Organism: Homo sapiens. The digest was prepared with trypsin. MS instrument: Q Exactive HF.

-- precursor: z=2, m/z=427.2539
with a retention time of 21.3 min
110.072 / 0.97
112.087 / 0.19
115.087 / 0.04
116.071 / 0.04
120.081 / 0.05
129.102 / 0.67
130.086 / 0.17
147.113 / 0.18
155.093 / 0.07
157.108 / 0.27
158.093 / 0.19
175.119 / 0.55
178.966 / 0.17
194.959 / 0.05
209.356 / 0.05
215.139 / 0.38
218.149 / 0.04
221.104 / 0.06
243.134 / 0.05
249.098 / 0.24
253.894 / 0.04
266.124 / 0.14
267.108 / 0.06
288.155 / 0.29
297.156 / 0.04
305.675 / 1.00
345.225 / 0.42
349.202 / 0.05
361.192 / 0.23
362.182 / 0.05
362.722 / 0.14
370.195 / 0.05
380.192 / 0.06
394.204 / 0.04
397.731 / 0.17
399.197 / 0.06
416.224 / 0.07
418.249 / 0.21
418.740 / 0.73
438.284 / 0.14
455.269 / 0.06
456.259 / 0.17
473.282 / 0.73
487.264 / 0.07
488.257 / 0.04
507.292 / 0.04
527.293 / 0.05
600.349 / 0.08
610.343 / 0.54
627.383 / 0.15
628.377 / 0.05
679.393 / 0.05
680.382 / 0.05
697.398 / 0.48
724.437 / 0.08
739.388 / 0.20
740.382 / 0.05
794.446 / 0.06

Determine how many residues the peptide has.
The peptide has 8 residues.

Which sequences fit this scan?
RPLAPSGR, 0.99

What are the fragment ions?
112.087 = imm(R-NH3) | 157.108 = y1-H2O | 158.093 = y1-NH3 | 175.119 = y1 | 349.202 = y7++ | 399.197 = y4-NH3 | 416.224 = y4 | 418.249 = parent-H2O++ | 418.740 = parent-NH3++ | 438.284 = b4 | 487.264 = y5 | 600.349 = y6 | 679.393 = b7 | 680.382 = y7-NH3 | 697.398 = y7
Probable co-eluting peptide: LEHQGIR, 2+, precursor 426.74. Ions: 243.134 = b2 | 345.225 = y3 | 380.192 = b3 | 473.282 = y4 | 610.343 = y5 | 739.388 = y6